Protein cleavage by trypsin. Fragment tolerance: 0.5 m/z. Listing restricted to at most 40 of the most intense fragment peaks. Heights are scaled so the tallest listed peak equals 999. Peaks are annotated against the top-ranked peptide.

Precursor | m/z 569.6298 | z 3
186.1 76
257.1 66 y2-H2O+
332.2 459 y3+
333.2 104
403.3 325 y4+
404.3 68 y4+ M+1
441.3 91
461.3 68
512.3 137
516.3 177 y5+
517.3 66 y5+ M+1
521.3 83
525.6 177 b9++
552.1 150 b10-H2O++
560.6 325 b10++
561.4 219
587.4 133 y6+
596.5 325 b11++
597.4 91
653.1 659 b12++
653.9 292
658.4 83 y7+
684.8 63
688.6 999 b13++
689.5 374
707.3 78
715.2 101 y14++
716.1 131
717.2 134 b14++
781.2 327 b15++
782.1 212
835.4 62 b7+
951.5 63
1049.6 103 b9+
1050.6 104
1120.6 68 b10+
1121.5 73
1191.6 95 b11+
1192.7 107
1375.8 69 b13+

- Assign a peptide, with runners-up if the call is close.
  MFQLSEVDVAALAGKQ
Conf.: 99%

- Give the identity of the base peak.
  Identity of m/z 688.6: b13++ - the first 13 residues (MFQLSEVDVAALA), charge 2+.

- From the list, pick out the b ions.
  b7, b9, b10, b11, b12, b13, b14 and b15.

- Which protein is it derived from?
  Glutamyl-tRNA reductase (HemA, Q9FPR7), residues 507 to 522.